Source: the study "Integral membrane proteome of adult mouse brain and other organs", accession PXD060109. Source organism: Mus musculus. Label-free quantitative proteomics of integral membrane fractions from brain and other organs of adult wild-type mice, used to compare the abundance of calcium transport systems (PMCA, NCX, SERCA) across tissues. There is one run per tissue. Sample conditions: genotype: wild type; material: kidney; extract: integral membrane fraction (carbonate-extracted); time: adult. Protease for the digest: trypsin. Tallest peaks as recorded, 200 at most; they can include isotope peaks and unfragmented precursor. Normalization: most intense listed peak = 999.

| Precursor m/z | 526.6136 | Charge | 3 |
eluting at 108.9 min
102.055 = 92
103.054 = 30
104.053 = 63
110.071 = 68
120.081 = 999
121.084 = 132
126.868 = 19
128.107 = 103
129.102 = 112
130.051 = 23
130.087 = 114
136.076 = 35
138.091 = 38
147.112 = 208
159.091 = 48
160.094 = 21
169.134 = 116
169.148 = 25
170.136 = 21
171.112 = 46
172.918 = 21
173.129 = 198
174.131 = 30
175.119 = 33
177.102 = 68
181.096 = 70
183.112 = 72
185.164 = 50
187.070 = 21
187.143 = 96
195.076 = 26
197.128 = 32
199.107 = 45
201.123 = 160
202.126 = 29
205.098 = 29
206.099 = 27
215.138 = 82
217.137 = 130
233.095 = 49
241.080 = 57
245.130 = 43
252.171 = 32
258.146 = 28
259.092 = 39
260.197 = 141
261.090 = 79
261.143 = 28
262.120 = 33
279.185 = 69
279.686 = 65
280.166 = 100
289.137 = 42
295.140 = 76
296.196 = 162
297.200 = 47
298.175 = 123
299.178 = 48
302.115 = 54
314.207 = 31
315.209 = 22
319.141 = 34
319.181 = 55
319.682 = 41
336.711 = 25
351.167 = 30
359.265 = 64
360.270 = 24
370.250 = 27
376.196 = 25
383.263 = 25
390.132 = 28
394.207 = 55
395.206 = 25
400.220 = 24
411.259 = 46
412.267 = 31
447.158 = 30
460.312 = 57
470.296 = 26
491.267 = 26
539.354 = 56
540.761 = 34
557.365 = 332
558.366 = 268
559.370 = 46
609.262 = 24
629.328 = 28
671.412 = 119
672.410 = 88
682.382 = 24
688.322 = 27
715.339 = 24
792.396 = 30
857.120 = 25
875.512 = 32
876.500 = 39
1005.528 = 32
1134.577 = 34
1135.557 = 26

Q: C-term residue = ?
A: Lysine (K).

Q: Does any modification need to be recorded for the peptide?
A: No, none.

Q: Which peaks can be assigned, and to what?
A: imm E (102.055); imm M (104.053); imm F (120.081); imm F 13C (121.084); y1-H2O (129.102); y1-NH3 (130.087); y1 (147.112); int. PT-CO (171.112); a2 (173.129); a2 13C (174.131); int. GF-CO (177.102); int. PT-H2O (181.096); b2-H2O (183.112); int. EG (187.070); int. TL-CO (187.143); int. TL-H2O (197.128); int. PT (199.107); b2 (201.123); b2 13C (202.126); int. GF (205.098); int. TL (215.138); int. LM-CO (217.137); int. ME-CO (233.095); int. EE-H2O (241.080); int. LM (245.130); int. EE (259.092); y2 (260.197); int. ME (261.090); int. FN (262.120); y5^2 (279.185); int. PTV-H2O (280.166); b3-H2O (296.196); b3-H2O 13C (297.200); int. PTV (298.175); int. PTV 13C (299.178); b3 (314.207); int. GFN (319.141); y3 (359.265); y3 13C (360.270); int. MEE (390.132); int. PTVI (411.259); y4 (460.312); y5-H2O (539.354); y5 (557.365); y6 (671.412); y6 13C (672.410)

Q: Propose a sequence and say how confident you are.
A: VTLMEEGFNPTVIK
Est. probability: 99%

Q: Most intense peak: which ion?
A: m/z 120.081: imm F, the immonium ion of phenylalanine.

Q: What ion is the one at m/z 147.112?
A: The signal at m/z 147.112 corresponds to y1, namely the last residue (K), charge 1+.

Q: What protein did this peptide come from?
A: Long-chain fatty acid transport protein 2 (Slc27a2, O35488), residues 576 to 589.

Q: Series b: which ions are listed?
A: b2 and b3.